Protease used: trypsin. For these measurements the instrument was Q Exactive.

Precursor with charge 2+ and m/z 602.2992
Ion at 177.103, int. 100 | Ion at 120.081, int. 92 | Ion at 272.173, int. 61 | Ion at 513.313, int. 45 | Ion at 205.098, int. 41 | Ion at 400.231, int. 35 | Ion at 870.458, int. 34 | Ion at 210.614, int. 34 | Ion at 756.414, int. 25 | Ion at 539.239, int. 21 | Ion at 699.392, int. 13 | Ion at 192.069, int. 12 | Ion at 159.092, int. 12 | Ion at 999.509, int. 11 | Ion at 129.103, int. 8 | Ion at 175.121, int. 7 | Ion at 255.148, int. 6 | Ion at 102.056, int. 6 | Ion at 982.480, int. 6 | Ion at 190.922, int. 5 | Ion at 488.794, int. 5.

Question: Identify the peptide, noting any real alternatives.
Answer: GFENGWIQPR, 0.99

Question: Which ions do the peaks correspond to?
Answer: y1 = 175.121; y2 = 272.173; y3 = 400.231; y4 = 513.313; y5 = 699.392; y6 = 756.414; y7 = 870.458; y8 = 999.509; b2 = 205.098; y2-NH3 = 255.148; y8-NH3 = 982.480; a2 = 177.103; immonium E = 102.056; immonium F = 120.081; immonium W = 159.092

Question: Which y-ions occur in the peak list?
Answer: y1, y2, y3, y4, y5, y6, y7 and y8.

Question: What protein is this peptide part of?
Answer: Glutamate synthase [NADPH] small chain (gltB, O34399), residues 136 to 145.

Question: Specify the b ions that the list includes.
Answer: b2.

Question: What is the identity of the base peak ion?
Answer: The ion a2 gives the peak at m/z 177.103; it corresponds to the first 2 residues (GF), charge 1+, minus CO.